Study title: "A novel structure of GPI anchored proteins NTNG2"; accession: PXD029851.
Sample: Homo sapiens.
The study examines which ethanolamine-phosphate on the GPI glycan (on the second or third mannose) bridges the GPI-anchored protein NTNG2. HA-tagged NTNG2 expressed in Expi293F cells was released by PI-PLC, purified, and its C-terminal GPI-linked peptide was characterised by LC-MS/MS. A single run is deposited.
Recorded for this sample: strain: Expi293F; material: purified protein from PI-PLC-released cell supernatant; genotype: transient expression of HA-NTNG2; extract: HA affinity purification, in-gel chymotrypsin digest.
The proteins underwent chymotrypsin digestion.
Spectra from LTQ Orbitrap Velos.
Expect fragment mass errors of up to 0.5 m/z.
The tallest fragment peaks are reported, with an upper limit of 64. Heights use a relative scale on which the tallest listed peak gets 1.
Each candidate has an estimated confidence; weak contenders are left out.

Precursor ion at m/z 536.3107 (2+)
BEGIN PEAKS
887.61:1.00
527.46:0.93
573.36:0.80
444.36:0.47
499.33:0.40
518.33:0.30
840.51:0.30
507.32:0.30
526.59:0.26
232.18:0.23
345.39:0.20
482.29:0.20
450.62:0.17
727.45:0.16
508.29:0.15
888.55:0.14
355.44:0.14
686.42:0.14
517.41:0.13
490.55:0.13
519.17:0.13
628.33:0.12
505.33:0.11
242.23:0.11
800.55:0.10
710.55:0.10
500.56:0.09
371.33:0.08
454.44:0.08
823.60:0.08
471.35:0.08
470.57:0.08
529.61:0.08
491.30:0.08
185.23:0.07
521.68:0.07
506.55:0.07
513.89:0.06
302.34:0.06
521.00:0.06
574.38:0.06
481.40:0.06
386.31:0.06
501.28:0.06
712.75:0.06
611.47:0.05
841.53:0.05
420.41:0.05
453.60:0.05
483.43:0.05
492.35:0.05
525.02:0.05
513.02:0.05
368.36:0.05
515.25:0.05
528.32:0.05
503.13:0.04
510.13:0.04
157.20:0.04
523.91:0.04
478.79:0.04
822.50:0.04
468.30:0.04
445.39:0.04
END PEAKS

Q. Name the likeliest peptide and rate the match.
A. AISNIEVIGR
Assignment confidence: 0.99

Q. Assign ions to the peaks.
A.
m/z 185.23: b2
m/z 232.18: y2
m/z 345.39: y3
m/z 368.36: b4-H2O
m/z 386.31: b4
m/z 444.36: y4
m/z 445.39: y4 M+1
m/z 471.35: a5
m/z 481.40: b5-H2O
m/z 482.29: b5-NH3
m/z 483.43: b5-NH3 M+1
m/z 499.33: b5
m/z 527.46: precursor-H2O++
m/z 573.36: y5
m/z 574.38: y5 M+1
m/z 628.33: b6
m/z 686.42: y6
m/z 727.45: b7
m/z 800.55: y7
m/z 822.50: b8-H2O
m/z 840.51: b8
m/z 841.53: b8 M+1
m/z 887.61: y8
m/z 888.55: y8 M+1

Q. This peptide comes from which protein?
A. Netrin-G2 (NTNG2, Q96CW9), residues 277 to 286.

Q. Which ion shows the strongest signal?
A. m/z 887.61 is identified as y8, representing the last 8 residues (SNIEVIGR), charge 1+.

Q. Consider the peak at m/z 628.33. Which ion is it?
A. The ion b6 accounts for m/z 628.33: the first 6 residues (AISNIE), charge 1+.

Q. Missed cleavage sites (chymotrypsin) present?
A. The peptide contains none.